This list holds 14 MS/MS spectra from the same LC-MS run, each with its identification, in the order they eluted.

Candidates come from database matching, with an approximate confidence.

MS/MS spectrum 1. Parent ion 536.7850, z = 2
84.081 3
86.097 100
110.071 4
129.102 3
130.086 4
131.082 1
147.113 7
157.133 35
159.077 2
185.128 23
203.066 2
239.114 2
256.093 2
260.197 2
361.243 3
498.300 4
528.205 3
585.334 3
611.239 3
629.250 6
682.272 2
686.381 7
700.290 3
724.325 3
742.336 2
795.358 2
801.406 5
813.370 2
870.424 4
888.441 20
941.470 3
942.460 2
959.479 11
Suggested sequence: IASDTSHTIK (confidence 99%)
Modified residues: none
Calculated monoisotopic mass: 1071.5560 Da
Observed mass: 1071.555 Da
Assigned peaks:
84.081 3 Imm-K-NH3
86.097 100 Imm-L/I
110.071 4 Imm-H
129.102 3 y1-H2O
130.086 4 y1-NH3
131.082 1 int. AS-CO
147.113 7 y1
157.133 35 a2
159.077 2 int. AS
185.128 23 b2
203.066 2 int. SD
239.114 2 int. HT
256.093 2 ?
260.197 2 y2
361.243 3 y3
498.300 4 y4
528.205 3 ?
585.334 3 y5
611.239 3 ?
629.250 6 ?
682.272 2 ?
686.381 7 y6
700.290 3 ?
724.325 3 ?
742.336 2 ?
795.358 2 b8-H2O
801.406 5 y7
813.370 2 b8
870.424 4 y8-H2O
888.441 20 y8
941.470 3 y9-H2O
942.460 2 y9-NH3
959.479 11 y9

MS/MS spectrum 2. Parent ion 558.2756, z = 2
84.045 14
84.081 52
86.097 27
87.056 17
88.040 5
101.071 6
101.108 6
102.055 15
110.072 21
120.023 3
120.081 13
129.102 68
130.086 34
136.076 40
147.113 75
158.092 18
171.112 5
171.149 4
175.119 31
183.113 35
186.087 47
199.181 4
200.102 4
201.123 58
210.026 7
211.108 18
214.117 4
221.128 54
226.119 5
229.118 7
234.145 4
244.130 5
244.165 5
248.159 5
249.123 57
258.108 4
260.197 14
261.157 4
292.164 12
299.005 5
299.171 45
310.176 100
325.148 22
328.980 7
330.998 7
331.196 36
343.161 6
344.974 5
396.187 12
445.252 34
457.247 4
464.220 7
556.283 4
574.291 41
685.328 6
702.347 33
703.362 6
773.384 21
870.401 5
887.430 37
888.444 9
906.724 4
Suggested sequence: EVNAQEGNVR (confidence 99%)
Modified residues: none
Calculated monoisotopic mass: 1114.5367 Da
Organism: Glycine max
Observed mass: 1114.537 Da
Assigned peaks:
84.045 14 Imm-E-H2O
84.081 52 ?
86.097 27 ?
87.056 17 Imm-N
88.040 5 ?
101.071 6 Imm-Q
101.108 6 ?
102.055 15 a1
110.072 21 ?
120.023 3 ?
120.081 13 ?
129.102 68 ?
130.086 34 ?
136.076 40 ?
147.113 75 ?
158.092 18 y1-NH3
171.112 5 ?
171.149 4 ?
175.119 31 y1
183.113 35 ?
186.087 47 ?
199.181 4 ?
200.102 4 ?
201.123 58 a2
210.026 7 ?
211.108 18 b2-H2O
214.117 4 ?
221.128 54 ?
226.119 5 ?
229.118 7 b2
234.145 4 ?
244.130 5 ?
244.165 5 ?
248.159 5 ?
249.123 57 ?
258.108 4 ?
260.197 14 ?
261.157 4 ?
292.164 12 ?
299.005 5 ?
299.171 45 ?
310.176 100 ?
325.148 22 b3-H2O
328.980 7 ?
330.998 7 ?
331.196 36 ?
343.161 6 b3
344.974 5 ?
396.187 12 b4-H2O
445.252 34 y4
457.247 4 ?
464.220 7 ?
556.283 4 y5-H2O
574.291 41 y5
685.328 6 y6-NH3
702.347 33 y6
703.362 6 ?
773.384 21 y7
870.401 5 y8-NH3
887.430 37 y8
888.444 9 ?
906.724 4 ?

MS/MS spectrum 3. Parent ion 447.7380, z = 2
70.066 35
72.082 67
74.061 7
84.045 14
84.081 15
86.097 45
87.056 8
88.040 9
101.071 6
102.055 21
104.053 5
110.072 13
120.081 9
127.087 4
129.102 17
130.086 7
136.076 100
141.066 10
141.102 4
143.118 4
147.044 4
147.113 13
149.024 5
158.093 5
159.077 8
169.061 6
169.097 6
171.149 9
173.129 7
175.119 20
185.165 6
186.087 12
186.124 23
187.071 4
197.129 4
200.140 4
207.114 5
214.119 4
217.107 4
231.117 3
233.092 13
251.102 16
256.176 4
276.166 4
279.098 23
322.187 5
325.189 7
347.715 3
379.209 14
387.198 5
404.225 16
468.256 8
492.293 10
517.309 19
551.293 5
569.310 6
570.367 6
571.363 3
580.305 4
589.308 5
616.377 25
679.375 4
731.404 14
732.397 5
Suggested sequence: YDVIQTR (confidence 99%)
Modified residues: none
Calculated monoisotopic mass: 893.4607 Da
Observed mass: 893.461 Da
Assigned peaks:
70.066 35 ?
72.082 67 Imm-V
74.061 7 Imm-T
84.045 14 Imm-Q-NH3
84.081 15 ?
86.097 45 Imm-L/I
87.056 8 ?
88.040 9 Imm-D
101.071 6 Imm-Q
102.055 21 ?
104.053 5 ?
110.072 13 ?
120.081 9 ?
127.087 4 ?
129.102 17 ?
130.086 7 ?
136.076 100 Imm-Y
141.066 10 ?
141.102 4 ?
143.118 4 ?
147.044 4 ?
147.113 13 ?
149.024 5 ?
158.093 5 y1-NH3
159.077 8 ?
169.061 6 ?
169.097 6 ?
171.149 9 ?
173.129 7 ?
175.119 20 y1
185.165 6 ?
186.087 12 ?
186.124 23 ?
187.071 4 ?
197.129 4 ?
200.140 4 ?
207.114 5 ?
214.119 4 ?
217.107 4 ?
231.117 3 ?
233.092 13 ?
251.102 16 a2
256.176 4 ?
276.166 4 y2
279.098 23 b2
322.187 5 ?
325.189 7 ?
347.715 3 ?
379.209 14 ?
387.198 5 y3-NH3
404.225 16 y3
468.256 8 ?
492.293 10 ?
517.309 19 y4
551.293 5 ?
569.310 6 ?
570.367 6 ?
571.363 3 ?
580.305 4 ?
589.308 5 ?
616.377 25 y5
679.375 4 ?
731.404 14 y6
732.397 5 ?

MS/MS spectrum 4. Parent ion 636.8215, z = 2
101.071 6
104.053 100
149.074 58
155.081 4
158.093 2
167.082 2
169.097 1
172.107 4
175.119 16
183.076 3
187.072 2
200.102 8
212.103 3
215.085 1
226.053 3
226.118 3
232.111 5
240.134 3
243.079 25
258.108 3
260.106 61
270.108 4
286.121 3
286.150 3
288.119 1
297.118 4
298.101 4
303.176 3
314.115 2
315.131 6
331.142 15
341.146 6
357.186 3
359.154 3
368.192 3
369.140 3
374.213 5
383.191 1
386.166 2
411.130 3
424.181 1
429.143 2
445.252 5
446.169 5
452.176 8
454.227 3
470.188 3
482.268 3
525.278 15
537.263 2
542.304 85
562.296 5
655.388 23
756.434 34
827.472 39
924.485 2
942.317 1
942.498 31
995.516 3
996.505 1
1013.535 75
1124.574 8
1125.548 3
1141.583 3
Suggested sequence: MQADATLPAAQR (confidence 99%)
Modified residues: none
Calculated monoisotopic mass: 1271.6292 Da
Observed mass: 1271.628 Da
Assigned peaks:
101.071 6 Imm-Q
104.053 100 Imm-M
149.074 58 ?
155.081 4 ?
158.093 2 y1-NH3
167.082 2 ?
169.097 1 int. PA
172.107 4 int. QA-CO
175.119 16 y1
183.076 3 ?
187.072 2 int. AD
200.102 8 int. QA
212.103 3 ?
215.085 1 ?
226.053 3 ?
226.118 3 ?
232.111 5 a2
240.134 3 int. PAA
243.079 25 b2-NH3
258.108 3 int. ADA
260.106 61 b2
270.108 4 int. DAT-H2O
286.121 3 ?
286.150 3 y2-NH3
288.119 1 int. DAT
297.118 4 ?
298.101 4 ?
303.176 3 y2
314.115 2 b3-NH3
315.131 6 int. QAD
331.142 15 b3
341.146 6 ?
357.186 3 y3-NH3
359.154 3 int. ADAT
368.192 3 int. PAAQ
369.140 3 ?
374.213 5 y3
383.191 1 ?
386.166 2 int. QADA
411.130 3 ?
424.181 1 ?
429.143 2 b4-NH3
445.252 5 y4
446.169 5 b4
452.176 8 ?
454.227 3 ?
470.188 3 ?
482.268 3 ?
525.278 15 y5-NH3
537.263 2 ?
542.304 85 y5
562.296 5 y11-H2O++
655.388 23 y6
756.434 34 y7
827.472 39 y8
924.485 2 y9-H2O
942.317 1 ?
942.498 31 y9
995.516 3 y10-H2O
996.505 1 y10-NH3
1013.535 75 y10
1124.574 8 y11-NH3
1125.548 3 ?
1141.583 3 ?

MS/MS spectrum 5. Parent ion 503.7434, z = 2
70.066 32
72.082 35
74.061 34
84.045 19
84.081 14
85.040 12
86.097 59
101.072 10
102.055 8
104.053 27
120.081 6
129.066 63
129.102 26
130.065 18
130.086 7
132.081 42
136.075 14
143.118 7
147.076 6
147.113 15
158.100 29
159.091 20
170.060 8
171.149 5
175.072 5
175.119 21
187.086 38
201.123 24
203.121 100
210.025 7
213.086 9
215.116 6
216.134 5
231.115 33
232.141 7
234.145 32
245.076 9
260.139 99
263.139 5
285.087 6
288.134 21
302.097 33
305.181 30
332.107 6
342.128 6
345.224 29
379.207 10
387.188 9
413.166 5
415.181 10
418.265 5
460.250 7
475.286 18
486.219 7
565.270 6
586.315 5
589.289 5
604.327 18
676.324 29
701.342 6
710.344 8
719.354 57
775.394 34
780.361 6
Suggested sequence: TWDEGLASK (confidence 99%)
Modified residues: none
Calculated monoisotopic mass: 1005.4767 Da
Observed mass: 1005.472 Da
Assigned peaks:
70.066 32 ?
72.082 35 ?
74.061 34 a1
84.045 19 Imm-E-H2O
84.081 14 Imm-K-NH3
85.040 12 ?
86.097 59 Imm-L/I
101.072 10 ?
102.055 8 Imm-E
104.053 27 ?
120.081 6 ?
129.066 63 ?
129.102 26 y1-H2O
130.065 18 ?
130.086 7 y1-NH3
132.081 42 ?
136.075 14 ?
143.118 7 ?
147.076 6 ?
147.113 15 y1
158.100 29 ?
159.091 20 Imm-W
170.060 8 ?
171.149 5 ?
175.072 5 ?
175.119 21 ?
187.086 38 ?
201.123 24 y4-NH3++
203.121 100 ?
210.025 7 ?
213.086 9 ?
215.116 6 ?
216.134 5 y2-H2O
231.115 33 ?
232.141 7 ?
234.145 32 y2
245.076 9 ?
260.139 99 a2
263.139 5 ?
285.087 6 ?
288.134 21 b2
302.097 33 int. DEG
305.181 30 y3
332.107 6 ?
342.128 6 ?
345.224 29 ?
379.207 10 ?
387.188 9 ?
413.166 5 ?
415.181 10 int. DEGL
418.265 5 y4
460.250 7 ?
475.286 18 y5
486.219 7 ?
565.270 6 ?
586.315 5 y6-H2O
589.289 5 ?
604.327 18 y6
676.324 29 ?
701.342 6 y7-H2O
710.344 8 ?
719.354 57 y7
775.394 34 ?
780.361 6 ?

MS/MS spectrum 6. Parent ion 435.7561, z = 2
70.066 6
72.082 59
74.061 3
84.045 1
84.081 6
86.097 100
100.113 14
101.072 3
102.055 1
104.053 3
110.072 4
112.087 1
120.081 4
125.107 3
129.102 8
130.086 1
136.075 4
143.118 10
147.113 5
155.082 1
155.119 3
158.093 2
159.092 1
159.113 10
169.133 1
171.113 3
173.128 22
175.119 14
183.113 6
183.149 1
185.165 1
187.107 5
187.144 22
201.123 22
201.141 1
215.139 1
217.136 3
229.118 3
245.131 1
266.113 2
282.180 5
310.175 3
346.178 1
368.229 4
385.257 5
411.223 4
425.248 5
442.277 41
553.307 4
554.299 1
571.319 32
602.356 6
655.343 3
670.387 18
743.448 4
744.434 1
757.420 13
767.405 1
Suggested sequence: LSVEGPLR (confidence 99%)
Modified residues: none
Calculated monoisotopic mass: 869.4971 Da
Observed mass: 869.498 Da
Assigned peaks:
70.066 6 Imm-P
72.082 59 Imm-V
74.061 3 ?
84.045 1 Imm-E-H2O
84.081 6 ?
86.097 100 Imm-L/I
100.113 14 ?
101.072 3 ?
102.055 1 Imm-E
104.053 3 ?
110.072 4 ?
112.087 1 Imm-R-NH3
120.081 4 ?
125.107 3 ?
129.102 8 ?
130.086 1 ?
136.075 4 ?
143.118 10 ?
147.113 5 ?
155.082 1 int. GP
155.119 3 ?
158.093 2 y1-NH3
159.092 1 ?
159.113 10 int. SV-CO
169.133 1 ?
171.113 3 ?
173.128 22 a2
175.119 14 y1
183.113 6 b2-H2O
183.149 1 ?
185.165 1 ?
187.107 5 int. SV
187.144 22 ?
201.123 22 b2
201.141 1 ?
215.139 1 ?
217.136 3 ?
229.118 3 int. VE
245.131 1 ?
266.113 2 ?
282.180 5 b3-H2O
310.175 3 ?
346.178 1 ?
368.229 4 y3-NH3
385.257 5 y3
411.223 4 b4-H2O
425.248 5 y4-NH3
442.277 41 y4
553.307 4 y5-H2O
554.299 1 ?
571.319 32 y5
602.356 6 ?
655.343 3 ?
670.387 18 y6
743.448 4 ?
744.434 1 ?
757.420 13 y7
767.405 1 ?

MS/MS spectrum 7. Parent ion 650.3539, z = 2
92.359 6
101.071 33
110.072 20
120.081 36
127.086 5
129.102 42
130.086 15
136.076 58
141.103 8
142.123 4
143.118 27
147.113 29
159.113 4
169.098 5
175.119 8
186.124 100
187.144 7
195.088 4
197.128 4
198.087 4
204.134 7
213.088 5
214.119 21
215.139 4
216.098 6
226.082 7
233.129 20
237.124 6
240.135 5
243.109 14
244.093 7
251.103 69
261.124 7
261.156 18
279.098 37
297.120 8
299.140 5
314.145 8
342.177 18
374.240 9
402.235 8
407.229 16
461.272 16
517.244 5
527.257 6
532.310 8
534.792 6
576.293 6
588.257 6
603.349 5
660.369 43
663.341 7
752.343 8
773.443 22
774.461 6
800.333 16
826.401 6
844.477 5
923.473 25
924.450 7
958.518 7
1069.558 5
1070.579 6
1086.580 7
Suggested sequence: NVQNALGAASLGGK (confidence 99%)
Modified residues: none
Calculated monoisotopic mass: 1298.6943 Da
Observed mass: 1298.693 Da
Assigned peaks:
92.359 6 ?
101.071 33 Imm-Q
110.072 20 ?
120.081 36 ?
127.086 5 ?
129.102 42 y1-H2O
130.086 15 y1-NH3
136.076 58 ?
141.103 8 ?
142.123 4 ?
143.118 27 ?
147.113 29 y1
159.113 4 ?
169.098 5 ?
175.119 8 ?
186.124 100 a2
187.144 7 ?
195.088 4 ?
197.128 4 ?
198.087 4 ?
204.134 7 y2
213.088 5 ?
214.119 21 b2
215.139 4 ?
216.098 6 ?
226.082 7 ?
233.129 20 ?
237.124 6 ?
240.135 5 ?
243.109 14 ?
244.093 7 ?
251.103 69 ?
261.124 7 ?
261.156 18 y3
279.098 37 ?
297.120 8 ?
299.140 5 ?
314.145 8 int. QNA
342.177 18 b3
374.240 9 y4
402.235 8 ?
407.229 16 ?
461.272 16 y5
517.244 5 ?
527.257 6 b5
532.310 8 y6
534.792 6 y12-H2O++
576.293 6 ?
588.257 6 ?
603.349 5 y7
660.369 43 y8
663.341 7 ?
752.343 8 ?
773.443 22 y9
774.461 6 ?
800.333 16 ?
826.401 6 ?
844.477 5 y10
923.473 25 ?
924.450 7 ?
958.518 7 y11
1069.558 5 y12-NH3
1070.579 6 ?
1086.580 7 y12

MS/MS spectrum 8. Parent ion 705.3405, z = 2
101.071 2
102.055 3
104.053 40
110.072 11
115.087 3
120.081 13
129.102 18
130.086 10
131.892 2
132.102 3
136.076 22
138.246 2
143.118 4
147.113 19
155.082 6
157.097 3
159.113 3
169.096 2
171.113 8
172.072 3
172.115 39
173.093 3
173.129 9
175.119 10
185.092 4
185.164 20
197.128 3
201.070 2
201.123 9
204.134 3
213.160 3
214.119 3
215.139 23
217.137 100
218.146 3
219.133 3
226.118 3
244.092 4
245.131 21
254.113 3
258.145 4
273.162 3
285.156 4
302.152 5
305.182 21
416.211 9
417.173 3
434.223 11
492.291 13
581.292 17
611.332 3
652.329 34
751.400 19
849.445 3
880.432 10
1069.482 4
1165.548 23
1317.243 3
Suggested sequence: MLGNNEVAFESAK (confidence 99%)
Modified residues: none
Calculated monoisotopic mass: 1408.6657 Da
Organism: Glycine max
Observed mass: 1408.666 Da
Assigned peaks:
101.071 2 ?
102.055 3 Imm-E
104.053 40 Imm-M
110.072 11 ?
115.087 3 ?
120.081 13 Imm-F
129.102 18 y1-H2O
130.086 10 y1-NH3
131.892 2 ?
132.102 3 ?
136.076 22 ?
138.246 2 ?
143.118 4 int. LG-CO
147.113 19 y1
155.082 6 ?
157.097 3 ?
159.113 3 ?
169.096 2 ?
171.113 8 int. LG
172.072 3 int. GN
172.115 39 ?
173.093 3 ?
173.129 9 ?
175.119 10 ?
185.092 4 ?
185.164 20 ?
197.128 3 ?
201.070 2 ?
201.123 9 y2-NH3
204.134 3 ?
213.160 3 ?
214.119 3 ?
215.139 23 ?
217.137 100 a2
218.146 3 ?
219.133 3 ?
226.118 3 ?
244.092 4 int. NE
245.131 21 b2
254.113 3 ?
258.145 4 ?
273.162 3 ?
285.156 4 int. LGN
302.152 5 b3
305.182 21 y3
416.211 9 y4-H2O
417.173 3 ?
434.223 11 y4
492.291 13 ?
581.292 17 y5
611.332 3 ?
652.329 34 y6
751.400 19 y7
849.445 3 ?
880.432 10 y8
1069.482 4 ?
1165.548 23 y11
1317.243 3 ?

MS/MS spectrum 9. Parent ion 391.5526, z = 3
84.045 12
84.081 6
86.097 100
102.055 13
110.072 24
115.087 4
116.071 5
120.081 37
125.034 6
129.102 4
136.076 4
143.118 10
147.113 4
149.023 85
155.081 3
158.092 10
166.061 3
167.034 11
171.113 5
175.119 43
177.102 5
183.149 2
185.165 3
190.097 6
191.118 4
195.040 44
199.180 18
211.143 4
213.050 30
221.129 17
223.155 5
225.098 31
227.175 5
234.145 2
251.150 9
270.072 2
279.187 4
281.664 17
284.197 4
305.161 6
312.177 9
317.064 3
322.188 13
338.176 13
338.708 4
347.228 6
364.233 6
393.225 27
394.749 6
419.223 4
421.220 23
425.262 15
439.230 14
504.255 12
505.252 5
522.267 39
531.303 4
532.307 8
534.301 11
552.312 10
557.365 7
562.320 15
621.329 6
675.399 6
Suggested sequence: SHITLVEAFR (confidence 99%)
Modified residues: none
Calculated monoisotopic mass: 1171.6350 Da
Observed mass: 1171.636 Da
Assigned peaks:
84.045 12 Imm-E-H2O
84.081 6 ?
86.097 100 Imm-L/I
102.055 13 Imm-E
110.072 24 Imm-H
115.087 4 ?
116.071 5 ?
120.081 37 Imm-F
125.034 6 ?
129.102 4 ?
136.076 4 ?
143.118 10 ?
147.113 4 ?
149.023 85 ?
155.081 3 ?
158.092 10 y1-NH3
166.061 3 ?
167.034 11 ?
171.113 5 ?
175.119 43 y1
177.102 5 ?
183.149 2 ?
185.165 3 ?
190.097 6 ?
191.118 4 ?
195.040 44 ?
199.180 18 ?
211.143 4 ?
213.050 30 ?
221.129 17 ?
223.155 5 int. HI-CO
225.098 31 b2
227.175 5 ?
234.145 2 ?
251.150 9 int. HI
270.072 2 ?
279.187 4 ?
281.664 17 ?
284.197 4 ?
305.161 6 y2-NH3
312.177 9 ?
317.064 3 ?
322.188 13 y2
338.176 13 ?
338.708 4 ?
347.228 6 ?
364.233 6 ?
393.225 27 y3
394.749 6 ?
419.223 4 ?
421.220 23 b4-H2O
425.262 15 ?
439.230 14 b4
504.255 12 y4-H2O
505.252 5 ?
522.267 39 y4
531.303 4 ?
532.307 8 ?
534.301 11 b5-H2O
552.312 10 b5
557.365 7 ?
562.320 15 ?
621.329 6 y5
675.399 6 ?

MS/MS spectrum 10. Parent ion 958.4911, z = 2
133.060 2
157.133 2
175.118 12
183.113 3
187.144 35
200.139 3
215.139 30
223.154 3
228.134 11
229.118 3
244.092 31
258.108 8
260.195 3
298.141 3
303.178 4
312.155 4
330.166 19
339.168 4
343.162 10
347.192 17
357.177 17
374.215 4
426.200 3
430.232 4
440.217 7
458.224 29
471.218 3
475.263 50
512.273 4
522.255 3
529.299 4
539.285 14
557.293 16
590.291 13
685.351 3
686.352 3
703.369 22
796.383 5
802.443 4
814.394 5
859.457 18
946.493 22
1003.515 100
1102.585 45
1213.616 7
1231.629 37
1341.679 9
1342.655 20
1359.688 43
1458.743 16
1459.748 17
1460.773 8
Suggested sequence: TLDQVQEVGSGVLDTAQR (confidence 99%)
Modified residues: none
Calculated monoisotopic mass: 1914.9647 Da
Organism: Glycine max
Observed mass: 1914.968 Da
Assigned peaks:
133.060 2 ?
157.133 2 ?
175.118 12 y1
183.113 3 ?
187.144 35 a2
200.139 3 int. QV-CO
215.139 30 b2
223.154 3 ?
228.134 11 int. QV
229.118 3 int. LD
244.092 31 int. DQ
258.108 8 int. QE
260.195 3 ?
298.141 3 ?
303.178 4 y2
312.155 4 b3-H2O
330.166 19 b3
339.168 4 ?
343.162 10 int. DQV
347.192 17 ?
357.177 17 int. LDQ
374.215 4 y3
426.200 3 ?
430.232 4 a4
440.217 7 b4-H2O
458.224 29 b4
471.218 3 int. DQVQ
475.263 50 y4
512.273 4 ?
522.255 3 ?
529.299 4 a5
539.285 14 b5-H2O
557.293 16 b5
590.291 13 y5
685.351 3 b6
686.352 3 y6-NH3
703.369 22 y6
796.383 5 b7-H2O
802.443 4 y7
814.394 5 b7
859.457 18 y8
946.493 22 y9
1003.515 100 y10
1102.585 45 y11
1213.616 7 b12
1231.629 37 y12
1341.679 9 y13-H2O
1342.655 20 y13-NH3
1359.688 43 y13
1458.743 16 y14
1459.748 17 y14 13C
1460.773 8 ?

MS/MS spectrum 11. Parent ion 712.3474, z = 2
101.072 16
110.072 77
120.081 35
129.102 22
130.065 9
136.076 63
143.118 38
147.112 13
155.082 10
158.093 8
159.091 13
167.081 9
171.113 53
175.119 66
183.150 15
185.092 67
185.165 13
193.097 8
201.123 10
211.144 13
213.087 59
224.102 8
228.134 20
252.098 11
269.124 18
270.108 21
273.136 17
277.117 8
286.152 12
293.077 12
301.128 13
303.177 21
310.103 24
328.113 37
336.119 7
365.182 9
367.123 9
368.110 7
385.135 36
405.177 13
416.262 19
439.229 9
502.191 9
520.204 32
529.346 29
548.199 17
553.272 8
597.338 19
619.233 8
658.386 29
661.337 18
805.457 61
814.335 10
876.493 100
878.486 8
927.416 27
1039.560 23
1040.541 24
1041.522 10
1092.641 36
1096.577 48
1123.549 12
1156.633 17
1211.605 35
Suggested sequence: DPDGYAFELIQR (confidence 99%)
Modified residues: none
Calculated monoisotopic mass: 1422.6779 Da
Observed mass: 1422.680 Da
Assigned peaks:
101.072 16 Imm-Q
110.072 77 ?
120.081 35 Imm-F
129.102 22 ?
130.065 9 ?
136.076 63 Imm-Y
143.118 38 ?
147.112 13 ?
155.082 10 ?
158.093 8 y1-NH3
159.091 13 ?
167.081 9 ?
171.113 53 ?
175.119 66 y1
183.150 15 ?
185.092 67 a2
185.165 13 ?
193.097 8 ?
201.123 10 ?
211.144 13 ?
213.087 59 b2
224.102 8 ?
228.134 20 ?
252.098 11 ?
269.124 18 ?
270.108 21 int. PDG
273.136 17 ?
277.117 8 int. FE
286.152 12 y2-NH3
293.077 12 ?
301.128 13 ?
303.177 21 y2
310.103 24 b3-H2O
328.113 37 b3
336.119 7 int. DGY
365.182 9 ?
367.123 9 b4-H2O
368.110 7 ?
385.135 36 b4
405.177 13 ?
416.262 19 y3
439.229 9 ?
502.191 9 ?
520.204 32 a5
529.346 29 y4
548.199 17 b5
553.272 8 ?
597.338 19 ?
619.233 8 b6
658.386 29 y5
661.337 18 ?
805.457 61 y6
814.335 10 ?
876.493 100 y7
878.486 8 ?
927.416 27 ?
1039.560 23 y8
1040.541 24 ?
1041.522 10 ?
1092.641 36 ?
1096.577 48 y9
1123.549 12 ?
1156.633 17 ?
1211.605 35 y10

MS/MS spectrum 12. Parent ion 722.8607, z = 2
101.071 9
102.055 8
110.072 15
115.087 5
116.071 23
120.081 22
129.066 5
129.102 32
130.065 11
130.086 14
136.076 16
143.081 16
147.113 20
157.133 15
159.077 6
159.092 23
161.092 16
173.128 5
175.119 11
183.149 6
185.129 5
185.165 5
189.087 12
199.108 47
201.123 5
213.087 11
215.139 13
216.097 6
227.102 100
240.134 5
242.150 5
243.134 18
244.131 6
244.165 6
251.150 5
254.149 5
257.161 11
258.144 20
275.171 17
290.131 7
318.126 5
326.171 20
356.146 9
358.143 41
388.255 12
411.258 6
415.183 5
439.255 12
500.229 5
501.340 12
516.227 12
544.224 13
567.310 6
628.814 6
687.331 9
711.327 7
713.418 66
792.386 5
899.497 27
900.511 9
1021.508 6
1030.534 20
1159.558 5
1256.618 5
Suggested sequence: STPEMWPDLIQK (confidence 99%)
Modified residues: none
Calculated monoisotopic mass: 1443.7068 Da
Observed mass: 1443.707 Da
Assigned peaks:
101.071 9 Imm-Q
102.055 8 Imm-E
110.072 15 ?
115.087 5 ?
116.071 23 ?
120.081 22 ?
129.066 5 ?
129.102 32 y1-H2O
130.065 11 ?
130.086 14 y1-NH3
136.076 16 ?
143.081 16 ?
147.113 20 y1
157.133 15 ?
159.077 6 ?
159.092 23 Imm-W
161.092 16 a2
173.128 5 ?
175.119 11 ?
183.149 6 ?
185.129 5 ?
185.165 5 ?
189.087 12 b2
199.108 47 ?
201.123 5 ?
213.087 11 ?
215.139 13 ?
216.097 6 ?
227.102 100 ?
240.134 5 ?
242.150 5 ?
243.134 18 ?
244.131 6 ?
244.165 6 ?
251.150 5 ?
254.149 5 ?
257.161 11 y2-H2O
258.144 20 a3
275.171 17 y2
290.131 7 ?
318.126 5 ?
326.171 20 int. PDL
356.146 9 ?
358.143 41 int. PEM
388.255 12 y3
411.258 6 ?
415.183 5 b4
439.255 12 int. PDLI
500.229 5 ?
501.340 12 y4
516.227 12 ?
544.224 13 int. PEMW
567.310 6 int. PDLIQ
628.814 6 y10++
687.331 9 ?
711.327 7 ?
713.418 66 y6
792.386 5 ?
899.497 27 y7
900.511 9 ?
1021.508 6 ?
1030.534 20 y8
1159.558 5 ?
1256.618 5 ?

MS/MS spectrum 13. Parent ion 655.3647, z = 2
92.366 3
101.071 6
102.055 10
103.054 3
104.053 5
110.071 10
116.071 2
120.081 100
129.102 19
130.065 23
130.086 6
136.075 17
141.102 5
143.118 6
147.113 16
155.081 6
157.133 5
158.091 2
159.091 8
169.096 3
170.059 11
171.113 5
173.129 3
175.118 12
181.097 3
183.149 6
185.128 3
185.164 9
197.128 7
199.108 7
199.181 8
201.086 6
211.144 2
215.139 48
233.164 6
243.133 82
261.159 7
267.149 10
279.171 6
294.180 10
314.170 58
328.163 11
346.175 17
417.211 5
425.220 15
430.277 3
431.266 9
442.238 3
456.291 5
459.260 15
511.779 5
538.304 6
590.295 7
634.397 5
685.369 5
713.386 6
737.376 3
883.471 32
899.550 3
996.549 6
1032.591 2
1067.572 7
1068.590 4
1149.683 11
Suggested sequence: IEALPTFIMFK (confidence 99%)
Modified residues: none
Calculated monoisotopic mass: 1308.7152 Da
Observed mass: 1308.715 Da
Assigned peaks:
92.366 3 ?
101.071 6 ?
102.055 10 Imm-E
103.054 3 ?
104.053 5 Imm-M
110.071 10 ?
116.071 2 ?
120.081 100 Imm-F
129.102 19 y1-H2O
130.065 23 ?
130.086 6 y1-NH3
136.075 17 ?
141.102 5 ?
143.118 6 ?
147.113 16 y1
155.081 6 ?
157.133 5 int. AL-CO
158.091 2 ?
159.091 8 ?
169.096 3 ?
170.059 11 ?
171.113 5 int. PT-CO
173.129 3 ?
175.118 12 ?
181.097 3 int. PT-H2O
183.149 6 int. LP-CO
185.128 3 int. AL
185.164 9 ?
197.128 7 ?
199.108 7 int. PT
199.181 8 ?
201.086 6 int. EA
211.144 2 int. LP
215.139 48 a2
233.164 6 int. FI-CO
243.133 82 b2
261.159 7 int. FI
267.149 10 ?
279.171 6 ?
294.180 10 y2
314.170 58 b3
328.163 11 int. PTF-H2O
346.175 17 int. PTF
417.211 5 ?
425.220 15 y3
430.277 3 ?
431.266 9 ?
442.238 3 y7++
456.291 5 ?
459.260 15 int. LPTF
511.779 5 ?
538.304 6 y4
590.295 7 int. PTFIM
634.397 5 ?
685.369 5 y5
713.386 6 ?
737.376 3 ?
883.471 32 y7
899.550 3 ?
996.549 6 y8
1032.591 2 ?
1067.572 7 ?
1068.590 4 ?
1149.683 11 ?

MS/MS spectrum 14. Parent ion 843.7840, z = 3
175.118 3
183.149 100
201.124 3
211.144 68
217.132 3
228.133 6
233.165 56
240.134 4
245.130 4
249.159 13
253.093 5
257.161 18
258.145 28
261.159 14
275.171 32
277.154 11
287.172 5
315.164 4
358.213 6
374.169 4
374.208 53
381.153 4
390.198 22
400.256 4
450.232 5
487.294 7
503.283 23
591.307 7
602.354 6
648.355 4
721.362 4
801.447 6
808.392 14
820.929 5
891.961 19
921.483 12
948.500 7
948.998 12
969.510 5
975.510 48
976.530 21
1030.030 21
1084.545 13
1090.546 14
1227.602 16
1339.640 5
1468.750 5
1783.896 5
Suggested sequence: FLPIYLSGGILQHDPFEVLDQK (confidence 99%)
Modified residues: none
Calculated monoisotopic mass: 2528.3315 Da
Organism: Glycine max
Observed mass: 2528.330 Da
Assigned peaks:
175.118 3 ?
183.149 100 int. LP-CO
201.124 3 int. LS
211.144 68 int. LP
217.132 3 int. PF-CO
228.133 6 int. GGI
233.165 56 a2
240.134 4 ?
245.130 4 int. PF
249.159 13 int. IY-CO
253.093 5 int. HD
257.161 18 y2-H2O
258.145 28 y2-NH3
261.159 14 b2
275.171 32 y2
277.154 11 int. IY
287.172 5 ?
315.164 4 int. LSGG
358.213 6 b3
374.169 4 int. PFE
374.208 53 int. PIY
381.153 4 int. QHD
390.198 22 y3
400.256 4 ?
450.232 5 ?
487.294 7 int. LPIY
503.283 23 y4
591.307 7 ?
602.354 6 y5
648.355 4 ?
721.362 4 ?
801.447 6 ?
808.392 14 ?
820.929 5 ?
891.961 19 y16++
921.483 12 ?
948.500 7 y17++
948.998 12 y17++ 13C
969.510 5 ?
975.510 48 y8
976.530 21 ?
1030.030 21 y18++
1084.545 13 ?
1090.546 14 y9
1227.602 16 y10
1339.640 5 ?
1468.750 5 y12
1783.896 5 ?

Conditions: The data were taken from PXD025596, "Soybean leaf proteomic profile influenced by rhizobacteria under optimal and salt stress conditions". Origin (species): Glycine max. Leaf protein extracted with a plant total protein kit after methanol/acetone washes, tryptic digestion, shotgun LC-MS/MS on Orbitrap, Mascot search against soybean RefSeq. The digesting enzyme was trypsin. The instrument used was Q Exactive HF.